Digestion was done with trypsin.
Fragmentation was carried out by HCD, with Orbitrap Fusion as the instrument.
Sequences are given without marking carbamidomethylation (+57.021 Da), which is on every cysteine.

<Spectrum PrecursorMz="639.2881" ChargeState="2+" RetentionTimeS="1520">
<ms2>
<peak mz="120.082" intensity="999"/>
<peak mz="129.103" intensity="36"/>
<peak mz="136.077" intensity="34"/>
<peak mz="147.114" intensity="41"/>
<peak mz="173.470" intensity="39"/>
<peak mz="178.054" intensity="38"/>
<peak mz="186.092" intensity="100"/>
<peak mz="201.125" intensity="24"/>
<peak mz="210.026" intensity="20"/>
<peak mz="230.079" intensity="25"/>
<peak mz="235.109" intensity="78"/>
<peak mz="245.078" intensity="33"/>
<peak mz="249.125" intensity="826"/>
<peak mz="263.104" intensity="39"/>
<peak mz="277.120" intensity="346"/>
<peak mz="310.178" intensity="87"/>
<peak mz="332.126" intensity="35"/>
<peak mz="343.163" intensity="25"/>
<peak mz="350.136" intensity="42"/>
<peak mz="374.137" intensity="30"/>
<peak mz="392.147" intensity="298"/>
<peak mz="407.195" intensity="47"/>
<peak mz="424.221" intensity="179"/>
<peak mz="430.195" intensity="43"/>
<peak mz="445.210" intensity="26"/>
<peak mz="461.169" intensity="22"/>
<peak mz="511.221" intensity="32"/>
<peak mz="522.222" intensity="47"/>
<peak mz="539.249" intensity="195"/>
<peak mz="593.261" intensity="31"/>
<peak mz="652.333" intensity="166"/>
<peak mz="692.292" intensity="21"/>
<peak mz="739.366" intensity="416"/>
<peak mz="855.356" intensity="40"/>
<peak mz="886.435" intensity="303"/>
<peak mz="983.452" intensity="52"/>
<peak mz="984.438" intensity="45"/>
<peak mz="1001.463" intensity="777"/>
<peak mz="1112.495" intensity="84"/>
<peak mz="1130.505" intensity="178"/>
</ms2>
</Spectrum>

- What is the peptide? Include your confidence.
  FEDFSLDNYK (99%)

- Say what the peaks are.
  - immonium F, 120.082
- a2, 249.125
- y8, 1001.463
- y6, 739.366
- b2, 277.120
- y7, 886.435
- b3, 392.147
- y4, 539.249
- y3, 424.221
- y9, 1130.505
- y5, 652.333
- y2, 310.178
- y9-H2O, 1112.495
- internal FS, 235.109
- y8-H2O, 983.452
- y4-NH3, 522.222
- y3-NH3, 407.195
- y8-NH3, 984.438
- internal SLDN, 430.195
- internal DFS, 350.136
- y1, 147.114
- internal DF, 263.104
- y1-H2O, 129.103
- internal DFS-H2O, 332.126
- immonium Y, 136.077
- internal ED, 245.078
- b3-H2O, 374.137
- internal DN, 230.079
- internal LDN, 343.163
- internal SL, 201.125

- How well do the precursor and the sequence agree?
  Error in ppm: +0.4 (calculated m/z 639.2879).

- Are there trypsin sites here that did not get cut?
  None present.

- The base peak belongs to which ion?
  The identity of the m/z 120.082 peak is immonium F: the immonium ion of phenylalanine.

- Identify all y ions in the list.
  y1, y2, y3, y4, y5, y6, y7, y8 and y9.